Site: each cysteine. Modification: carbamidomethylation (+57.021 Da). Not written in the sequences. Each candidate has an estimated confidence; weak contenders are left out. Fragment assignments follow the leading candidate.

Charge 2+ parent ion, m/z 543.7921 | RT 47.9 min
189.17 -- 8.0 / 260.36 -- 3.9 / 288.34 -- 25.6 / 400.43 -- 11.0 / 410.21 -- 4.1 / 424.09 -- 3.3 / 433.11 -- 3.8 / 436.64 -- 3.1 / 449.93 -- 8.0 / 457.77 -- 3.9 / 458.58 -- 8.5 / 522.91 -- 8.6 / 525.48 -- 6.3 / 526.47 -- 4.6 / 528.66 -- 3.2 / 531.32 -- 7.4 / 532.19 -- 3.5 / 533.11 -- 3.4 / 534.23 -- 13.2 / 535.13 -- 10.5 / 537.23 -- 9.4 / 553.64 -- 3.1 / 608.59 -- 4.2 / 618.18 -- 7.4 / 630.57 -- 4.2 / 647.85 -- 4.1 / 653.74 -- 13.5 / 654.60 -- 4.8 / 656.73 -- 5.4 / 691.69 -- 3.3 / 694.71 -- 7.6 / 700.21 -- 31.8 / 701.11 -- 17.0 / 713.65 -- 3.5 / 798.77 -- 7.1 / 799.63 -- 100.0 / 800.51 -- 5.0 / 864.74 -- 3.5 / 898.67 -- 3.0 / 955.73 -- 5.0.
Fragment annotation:
mz,ion
189.17,b2
260.36,a3
288.34,b3
400.43,y6 2+
449.93,y7 2+
799.63,y6
800.51,y6 iso1
898.67,y7
955.73,y8
Putative peptide: MGVPYCIIK(+6) - 40%; none of these - 60%
Observed mass: 1085.570 Da

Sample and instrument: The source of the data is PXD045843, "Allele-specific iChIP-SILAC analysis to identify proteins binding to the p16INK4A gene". This one is from Homo sapiens. Sample details: strain: HCT116; material: cells; treatment: anti-FLAG immunoprecipitation (iChIP of p16INK4A locus). Proteolysis: trypsin. The instrument in this experiment was LTQ Orbitrap Velos; ions were fragmented by CID. Fragment masses are of low resolution, good to about 0.5 m/z.